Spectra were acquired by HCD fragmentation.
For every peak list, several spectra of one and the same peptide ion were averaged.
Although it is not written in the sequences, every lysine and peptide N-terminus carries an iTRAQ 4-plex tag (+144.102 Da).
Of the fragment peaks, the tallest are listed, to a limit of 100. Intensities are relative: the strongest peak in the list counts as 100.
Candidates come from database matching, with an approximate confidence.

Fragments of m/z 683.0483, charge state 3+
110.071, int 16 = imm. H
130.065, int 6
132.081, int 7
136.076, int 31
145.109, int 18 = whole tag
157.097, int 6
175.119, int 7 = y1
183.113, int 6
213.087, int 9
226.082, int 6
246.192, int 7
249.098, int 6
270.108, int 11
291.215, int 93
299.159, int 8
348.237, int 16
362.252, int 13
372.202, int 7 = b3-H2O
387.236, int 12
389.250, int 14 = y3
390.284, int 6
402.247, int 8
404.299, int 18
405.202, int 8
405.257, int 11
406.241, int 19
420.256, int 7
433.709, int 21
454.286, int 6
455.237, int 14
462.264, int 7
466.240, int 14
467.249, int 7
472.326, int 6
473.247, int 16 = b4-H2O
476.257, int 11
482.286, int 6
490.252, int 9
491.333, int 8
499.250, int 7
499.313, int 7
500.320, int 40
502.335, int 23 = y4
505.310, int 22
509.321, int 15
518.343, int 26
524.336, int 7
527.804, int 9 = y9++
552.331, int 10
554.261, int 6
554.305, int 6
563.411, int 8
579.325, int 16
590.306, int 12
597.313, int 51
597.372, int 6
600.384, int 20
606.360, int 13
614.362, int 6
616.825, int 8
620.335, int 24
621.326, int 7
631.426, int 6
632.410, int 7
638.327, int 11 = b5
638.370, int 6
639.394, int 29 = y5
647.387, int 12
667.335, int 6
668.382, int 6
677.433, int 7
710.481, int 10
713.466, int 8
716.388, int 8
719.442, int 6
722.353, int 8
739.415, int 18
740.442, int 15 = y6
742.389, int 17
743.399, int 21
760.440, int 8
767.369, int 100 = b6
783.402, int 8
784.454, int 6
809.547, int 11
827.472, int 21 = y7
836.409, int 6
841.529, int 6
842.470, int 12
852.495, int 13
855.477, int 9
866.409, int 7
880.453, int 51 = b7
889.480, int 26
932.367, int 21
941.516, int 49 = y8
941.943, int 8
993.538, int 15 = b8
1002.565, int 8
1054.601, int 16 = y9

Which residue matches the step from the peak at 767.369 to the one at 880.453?
The separation is 113.084, consistent with leucine or isoleucine (L/I) at residue mass 113.084.

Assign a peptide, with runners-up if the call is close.
SASTFEILINSTHLLTR
Confidence: very high
Also possible: n/a

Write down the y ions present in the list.
y1, y3, y4, y5, y6, y7, y8 and y9.

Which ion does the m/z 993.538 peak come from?
Ion b8 is the peak at m/z 993.538: the first 8 residues (SASTFEIL), charge 1+.